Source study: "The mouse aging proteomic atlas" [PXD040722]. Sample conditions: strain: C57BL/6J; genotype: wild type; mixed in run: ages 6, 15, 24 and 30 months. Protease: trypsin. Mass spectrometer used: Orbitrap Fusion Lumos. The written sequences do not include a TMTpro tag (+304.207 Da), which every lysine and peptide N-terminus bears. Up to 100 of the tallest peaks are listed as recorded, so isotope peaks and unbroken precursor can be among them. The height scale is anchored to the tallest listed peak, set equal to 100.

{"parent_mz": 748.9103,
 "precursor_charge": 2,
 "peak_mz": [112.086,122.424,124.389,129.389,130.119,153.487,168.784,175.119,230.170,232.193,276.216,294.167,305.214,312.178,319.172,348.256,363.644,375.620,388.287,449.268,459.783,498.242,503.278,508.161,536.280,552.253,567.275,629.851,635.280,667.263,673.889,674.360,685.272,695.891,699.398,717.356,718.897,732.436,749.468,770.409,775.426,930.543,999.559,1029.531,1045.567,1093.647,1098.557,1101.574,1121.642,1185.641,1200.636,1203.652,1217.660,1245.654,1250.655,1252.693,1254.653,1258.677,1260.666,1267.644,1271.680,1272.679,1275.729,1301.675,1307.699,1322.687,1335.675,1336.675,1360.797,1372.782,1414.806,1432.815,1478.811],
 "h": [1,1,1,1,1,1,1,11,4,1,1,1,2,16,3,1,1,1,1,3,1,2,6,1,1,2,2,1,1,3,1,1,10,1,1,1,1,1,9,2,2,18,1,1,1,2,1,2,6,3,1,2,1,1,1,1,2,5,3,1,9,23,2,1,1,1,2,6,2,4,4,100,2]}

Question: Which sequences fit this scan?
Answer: M[Oxidation]DKGEHR
Conf.: 0.99
Lower-ranked matches: n/a

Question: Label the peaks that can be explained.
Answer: y1 = 175.119, y2 = 312.178, y4 = 498.242, y5 = 930.543, y6 = 1045.567, b2 = 567.275, b5 = 1185.641, b6 = 1322.687, y2-H2O = 294.167, b2-CH4SO = 503.278, b5-CH4SO = 1121.642, imm R-NH3 = 112.086, tag ion = 305.214